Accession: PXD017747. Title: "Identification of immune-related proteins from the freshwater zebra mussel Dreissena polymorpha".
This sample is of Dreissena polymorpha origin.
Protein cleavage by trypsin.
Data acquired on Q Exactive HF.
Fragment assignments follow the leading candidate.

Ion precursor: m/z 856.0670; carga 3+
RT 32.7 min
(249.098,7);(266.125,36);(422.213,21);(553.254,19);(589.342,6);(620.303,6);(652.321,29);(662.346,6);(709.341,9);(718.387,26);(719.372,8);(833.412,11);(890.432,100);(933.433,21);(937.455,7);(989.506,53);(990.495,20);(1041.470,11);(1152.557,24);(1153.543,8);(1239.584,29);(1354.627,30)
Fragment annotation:
| m/z | ion |
|---|---|
| 589.342 | y5 |
| 718.387 | y6 +E |
| 833.412 | y7 +D |
| 890.432 | y8 +G |
| 989.506 | y9 +V |
| 1152.557 | y10 +Y |
| 266.125 | b2 +HQ |
| 422.213 | b4 +GV |
| 553.254 | b5 +M |
| 652.321 | b6 +V |
| 709.341 | b7 +G |
| 249.098 | b2-NH3 |
Peptide call: HQGVMVGMGLKDC(+57.02)YVGDEAQSKR isolated at M+1
Est. probability: 60%
Not ruled out: something unlisted (40%)
Observed mass: 2565.179 Da (M+1 peak)